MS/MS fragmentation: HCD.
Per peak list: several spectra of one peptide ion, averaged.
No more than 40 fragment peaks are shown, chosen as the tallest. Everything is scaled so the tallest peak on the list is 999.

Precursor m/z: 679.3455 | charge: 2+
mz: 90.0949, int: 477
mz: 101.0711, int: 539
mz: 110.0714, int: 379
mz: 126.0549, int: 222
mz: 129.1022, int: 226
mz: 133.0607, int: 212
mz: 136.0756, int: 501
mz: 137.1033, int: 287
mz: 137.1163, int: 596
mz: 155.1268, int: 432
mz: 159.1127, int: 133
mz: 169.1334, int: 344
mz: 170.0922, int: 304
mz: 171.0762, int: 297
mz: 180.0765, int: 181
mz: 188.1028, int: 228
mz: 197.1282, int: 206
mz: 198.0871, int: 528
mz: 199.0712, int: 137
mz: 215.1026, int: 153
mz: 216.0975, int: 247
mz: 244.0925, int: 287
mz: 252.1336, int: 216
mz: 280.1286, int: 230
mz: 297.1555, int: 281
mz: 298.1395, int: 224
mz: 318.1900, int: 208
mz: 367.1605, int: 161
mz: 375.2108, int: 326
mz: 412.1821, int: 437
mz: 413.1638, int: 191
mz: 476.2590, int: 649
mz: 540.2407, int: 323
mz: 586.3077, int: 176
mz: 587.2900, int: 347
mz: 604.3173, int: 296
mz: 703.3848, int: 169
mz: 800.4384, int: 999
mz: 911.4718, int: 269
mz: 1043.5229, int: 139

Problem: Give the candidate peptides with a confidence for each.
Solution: QSVDQPVQTGYK(+8) (99%)

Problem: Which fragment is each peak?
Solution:
155.1268 → y1
318.1900 → y2
375.2108 → y3
476.2590 → y4
604.3173 → y5
703.3848 → y6
800.4384 → y7
1043.5229 → y9
216.0975 → b2
137.1163 → y1-H2O
586.3077 → y5-H2O
587.2900 → y5-NH3
911.4718 → y8-NH3
198.0871 → b2-H2O
199.0712 → b2-NH3
297.1555 → b3-H2O
298.1395 → b3-NH3
412.1821 → b4-H2O
413.1638 → b4-NH3
540.2407 → b5-H2O
101.0711 → a1
188.1028 → a2
169.1334 → int(PV-CO)
197.1282 → int(PV)
215.1026 → int(VD)
244.0925 → int(DQ)
136.0756 → imm Y

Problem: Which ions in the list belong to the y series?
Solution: y1, y2, y3, y4, y5, y6, y7 and y9.

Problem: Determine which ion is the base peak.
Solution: The ion at m/z 800.4384 is y7, corresponding to the last 7 residues (PVQTGYK), charge 1+.

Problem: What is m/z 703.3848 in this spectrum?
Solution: Ion: y6. m/z: 703.3848. Corresponds to the last 6 residues (VQTGYK), charge 1+.